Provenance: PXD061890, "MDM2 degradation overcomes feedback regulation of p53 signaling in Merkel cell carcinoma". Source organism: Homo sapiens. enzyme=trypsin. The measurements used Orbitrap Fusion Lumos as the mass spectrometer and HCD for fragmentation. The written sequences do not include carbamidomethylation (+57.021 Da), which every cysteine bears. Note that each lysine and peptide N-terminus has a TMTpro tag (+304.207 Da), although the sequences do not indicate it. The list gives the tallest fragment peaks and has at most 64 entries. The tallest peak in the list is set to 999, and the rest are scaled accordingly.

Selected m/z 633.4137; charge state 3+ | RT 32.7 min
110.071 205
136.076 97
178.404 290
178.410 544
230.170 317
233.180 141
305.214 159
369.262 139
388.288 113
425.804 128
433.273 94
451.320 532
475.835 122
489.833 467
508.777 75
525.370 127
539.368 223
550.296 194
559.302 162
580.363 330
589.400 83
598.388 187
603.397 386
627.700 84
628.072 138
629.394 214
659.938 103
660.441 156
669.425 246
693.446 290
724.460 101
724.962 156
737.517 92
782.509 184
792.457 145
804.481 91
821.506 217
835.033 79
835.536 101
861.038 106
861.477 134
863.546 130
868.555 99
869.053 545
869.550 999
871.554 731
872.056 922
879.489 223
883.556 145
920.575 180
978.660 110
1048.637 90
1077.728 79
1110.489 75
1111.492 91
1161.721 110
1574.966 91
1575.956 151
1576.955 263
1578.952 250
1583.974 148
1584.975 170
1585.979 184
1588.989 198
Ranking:
#1 KLQVQLEK (high, 99%)
Mods: only the fixed ones; Molecular formula: C68[13C]21H155N15[15N]6O22; Calculated monoisotopic mass: 1897.2182 Da; Precursor error: +0.6 ppm; Share of listed intensity explained: 30%; Bond coverage: 7 of 7; Protein: Unconventional myosin-Vb (MYO5B, Q9ULV0); Residues: 1162-1169; Taxon: Homo sapiens; Residues whose order the peaks leave open: none
What each peak is:
110.071 205 n/a
136.076 97 n/a
178.404 290 n/a
178.410 544 n/a
230.170 317 n/a
233.180 141 n/a
305.214 159 whole tag
369.262 139 b1(2+)
388.288 113 n/a
425.804 128 b2(2+)
433.273 94 n/a
451.320 532 y1
475.835 122 n/a
489.833 467 b3(2+)
508.777 75 n/a
525.370 127 n/a
539.368 223 b4(2+)
550.296 194 n/a
559.302 162 n/a
580.363 330 y2
589.400 83 n/a
598.388 187 n/a
603.397 386 b5(2+)
627.700 84 n/a
628.072 138 n/a
629.394 214 n/a
659.938 103 b6(2+)
660.441 156 b6(2+) M+1
669.425 246 n/a
693.446 290 y3
724.460 101 b7(2+)
724.962 156 b7(2+) M+1
737.517 92 b1
782.509 184 n/a
792.457 145 n/a
804.481 91 y4-NH3
821.506 217 y4
835.033 79 n/a
835.536 101 n/a
861.038 106 n/a
861.477 134 n/a
863.546 130 n/a
868.555 99 n/a
869.053 545 n/a
869.550 999 n/a
871.554 731 n/a
872.056 922 n/a
879.489 223 n/a
883.556 145 n/a
920.575 180 y5
978.660 110 b3
1048.637 90 y6
1077.728 79 b4
1110.489 75 n/a
1111.492 91 n/a
1161.721 110 y7
1574.966 91 n/a
1575.956 151 n/a
1576.955 263 n/a
1578.952 250 n/a
1583.974 148 n/a
1584.975 170 n/a
1585.979 184 n/a
1588.989 198 n/a